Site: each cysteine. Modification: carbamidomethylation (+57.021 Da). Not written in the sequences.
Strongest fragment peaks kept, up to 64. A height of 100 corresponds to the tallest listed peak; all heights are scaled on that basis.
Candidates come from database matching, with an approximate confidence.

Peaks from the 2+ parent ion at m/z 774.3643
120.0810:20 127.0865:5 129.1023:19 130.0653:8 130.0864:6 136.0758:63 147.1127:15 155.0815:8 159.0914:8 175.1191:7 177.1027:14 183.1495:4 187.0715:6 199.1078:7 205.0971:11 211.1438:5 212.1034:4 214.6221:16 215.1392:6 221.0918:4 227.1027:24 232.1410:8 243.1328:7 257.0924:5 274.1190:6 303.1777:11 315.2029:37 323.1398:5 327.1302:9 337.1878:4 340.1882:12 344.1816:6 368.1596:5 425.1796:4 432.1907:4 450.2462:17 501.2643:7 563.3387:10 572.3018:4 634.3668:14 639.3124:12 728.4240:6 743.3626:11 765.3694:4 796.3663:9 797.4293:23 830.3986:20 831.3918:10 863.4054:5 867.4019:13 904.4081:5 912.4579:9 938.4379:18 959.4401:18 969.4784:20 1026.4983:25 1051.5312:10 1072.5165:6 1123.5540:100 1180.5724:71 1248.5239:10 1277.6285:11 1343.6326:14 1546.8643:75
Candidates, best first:
  GFYGPGGDYALFAGR (very strong)
Modifications: none | Molecular formula: C73H98N18O20 | Theoretical neutral mass: 1546.7205 Da | Mass error: -4.2 ppm | Share of listed intensity explained: 50% | Cleavages seen: 12 of 14 | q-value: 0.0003 | Protein match: Cytochrome b5 heme-binding domain-containing protein (LOC100825612, I1IDE2) | Organism: Brachypodium distachyon | Measured neutral mass: 1546.714 Da | Order not shown by the fragments: G1-F2, A10-L11
Matched peaks: 120.0810 [imm F], 127.0865 [int(GP-CO)], 136.0758 [imm Y], 155.0815 [int(GP)], 175.1191 [y1], 177.1027 [a2], 205.0971 [b2], 212.1034 [int(GPG)], 221.0918 [int(YG)], 232.1410 [y2], 303.1777 [y3], 327.1302 [int(PGGD)], 368.1596 [b3], 425.1796 [b4], 450.2462 [y4], 634.3668 [y6], 765.3694 [p-H2O 2+], 797.4293 [y7], 912.4579 [y8], 969.4784 [y9], 1026.4983 [y10], 1123.5540 [y11], 1180.5724 [y12], 1343.6326 [y13]

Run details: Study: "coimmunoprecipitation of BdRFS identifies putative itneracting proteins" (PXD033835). The specimen is from Brachypodium distachyon. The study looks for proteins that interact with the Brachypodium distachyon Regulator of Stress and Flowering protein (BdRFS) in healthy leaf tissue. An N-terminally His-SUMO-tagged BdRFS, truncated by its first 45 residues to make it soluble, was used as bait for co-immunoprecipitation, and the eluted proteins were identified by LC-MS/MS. Sample details: material: leaf; health: healthy; extract: co-immunoprecipitation eluate, in-gel trypsin digest. The peptides come from proteins digested with trypsin. Mass spectrometer: Q Exactive HF. Fragment peaks have been charge-reduced to 1+ wherever their charge could be determined.